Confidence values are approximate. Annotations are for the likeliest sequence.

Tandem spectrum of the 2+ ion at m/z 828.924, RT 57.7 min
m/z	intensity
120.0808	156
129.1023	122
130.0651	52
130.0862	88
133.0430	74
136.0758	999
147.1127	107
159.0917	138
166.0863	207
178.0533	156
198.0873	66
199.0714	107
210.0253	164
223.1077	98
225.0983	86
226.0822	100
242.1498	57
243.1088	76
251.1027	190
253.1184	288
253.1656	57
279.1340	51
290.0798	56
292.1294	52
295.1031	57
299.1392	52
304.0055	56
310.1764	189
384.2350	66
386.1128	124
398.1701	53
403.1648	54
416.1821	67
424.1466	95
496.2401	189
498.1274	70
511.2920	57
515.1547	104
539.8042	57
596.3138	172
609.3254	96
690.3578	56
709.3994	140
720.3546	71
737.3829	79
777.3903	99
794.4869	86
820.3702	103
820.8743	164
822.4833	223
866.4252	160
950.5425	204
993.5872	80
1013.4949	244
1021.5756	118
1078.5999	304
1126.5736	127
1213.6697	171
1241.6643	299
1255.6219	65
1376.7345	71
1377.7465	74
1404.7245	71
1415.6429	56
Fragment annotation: {"166.0863": "y1", "253.1184": "y2", "416.1821": "y3", "384.2350": "b3", "596.3138": "b5", "709.3994": "b6", "822.4833": "b7", "950.5425": "b8", "1021.5756": "b9", "511.2920": "b9²⁺", "1078.5999": "b10", "539.8042": "b10²⁺", "1241.6643": "b11", "1404.7245": "b12", "398.1701": "y3-H2O", "253.1656": "b2-NH3", "737.3829": "b13-H2O²⁺", "794.4869": "a7", "993.5872": "a9", "1213.6697": "a11", "1376.7345": "a12", "223.1077": "internal YS-CO", "242.1498": "internal IQ", "251.1027": "internal YS", "292.1294": "internal AGY", "120.0808": "immonium F", "136.0758": "immonium Y", "1377.7465": "a12 M+1"}
Top candidate: LRNPDLIQAGYYSF [0.99]
Formula: C77H113N19O22
Calculated mass: 1655.8308 Da
Bonds covered: 10 of 13
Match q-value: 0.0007
Stretches of unproven order: L1-N3, P4-D5

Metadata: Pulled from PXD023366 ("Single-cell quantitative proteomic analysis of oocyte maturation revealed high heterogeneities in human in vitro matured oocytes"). The origin of the sample is Homo sapiens. Sample details: material: oocyte (single cell); time: germinal vesicle stage; treatment: none (immature). The proteins were cleaved with trypsin. Acquired on Q Exactive HF with HCD.